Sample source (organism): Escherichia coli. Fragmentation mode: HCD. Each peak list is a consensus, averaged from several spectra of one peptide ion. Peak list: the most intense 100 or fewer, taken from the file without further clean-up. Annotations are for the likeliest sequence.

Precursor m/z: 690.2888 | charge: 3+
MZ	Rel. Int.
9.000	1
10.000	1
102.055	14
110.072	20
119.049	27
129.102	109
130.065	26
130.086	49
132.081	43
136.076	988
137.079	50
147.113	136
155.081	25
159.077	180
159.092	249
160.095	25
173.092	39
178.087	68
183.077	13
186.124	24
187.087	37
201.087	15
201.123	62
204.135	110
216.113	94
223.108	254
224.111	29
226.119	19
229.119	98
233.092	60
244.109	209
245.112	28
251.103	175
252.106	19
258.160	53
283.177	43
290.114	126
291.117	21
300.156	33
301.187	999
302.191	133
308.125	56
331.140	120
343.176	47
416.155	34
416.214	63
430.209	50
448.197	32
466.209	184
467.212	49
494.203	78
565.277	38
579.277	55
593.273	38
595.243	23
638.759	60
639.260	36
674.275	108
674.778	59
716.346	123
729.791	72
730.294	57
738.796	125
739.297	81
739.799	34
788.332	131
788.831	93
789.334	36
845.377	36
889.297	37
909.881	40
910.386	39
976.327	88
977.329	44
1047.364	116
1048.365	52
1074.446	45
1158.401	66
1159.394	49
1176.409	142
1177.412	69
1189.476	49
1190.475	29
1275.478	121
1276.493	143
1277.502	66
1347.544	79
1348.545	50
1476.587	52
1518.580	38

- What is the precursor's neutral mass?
  Mass (neutral) 2067.845 Da, computed as (m/z − 1.00728) × 3.

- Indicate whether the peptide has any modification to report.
  No, nothing to report.

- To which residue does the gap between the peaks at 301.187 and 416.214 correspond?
  The peaks are 115.027 apart, matching aspartate (D) with residue mass 115.027.

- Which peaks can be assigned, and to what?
  102.055	Imm-E
110.072	Imm-H
129.102	y1-H2O+
130.086	y1-NH3+
136.076	Imm-Y
137.079	Imm-Y iso1
147.113	y1+
155.081	int PG
159.077	int AS
159.092	Imm-W
160.095	Imm-W iso1
173.092	int EA-CO
183.077	int EA-H2O
186.124	y2-H2O+
201.087	int EA
201.123	int VE-CO
204.135	y2+
216.113	int GW-CO
223.108	a2+
224.111	a2+ iso1
229.119	int VE
233.092	b2-H2O+
244.109	int GW
245.112	int GW iso1
251.103	b2+
252.106	b2+ iso1
283.177	y3-H2O+
290.114	b3-H2O+
291.117	b3-H2O+ iso1
300.156	int VEA
301.187	y3+
302.191	y3+ iso1
308.125	b3+
331.140	int SGW
343.176	int GWV
416.155	int HYD
416.214	y4+
430.209	int SGWV
466.209	a4+
467.212	a4+ iso1
494.203	b4+
565.277	a5+
579.277	y5+
593.273	b5+
595.243	y10++
638.759	y11++
639.260	y11++ iso1
674.275	y12++
674.778	y12++ iso1
729.791	y13-H2O++
730.294	y13-H2O++ iso1
738.796	y13++
739.297	y13++ iso1
739.799	y13++ iso2
788.332	y14++
788.831	y14++ iso1
789.334	y14++ iso2
845.377	y7+
909.881	y16++
910.386	y16++ iso1
1074.446	y9+
1189.476	y10+
1190.475	y10+ iso1
1347.544	y12+
1348.545	y12+ iso1
1476.587	y13+

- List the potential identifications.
  1. YSGWVEASDNDEHYDPGK - near certain, 99%

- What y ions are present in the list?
  y1, y2, y3, y4, y5, y7, y9, y10, y11, y12, y13, y14 and y16.

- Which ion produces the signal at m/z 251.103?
  At m/z 251.103: b2+, corresponding to the first 2 residues (YS), charge 1+.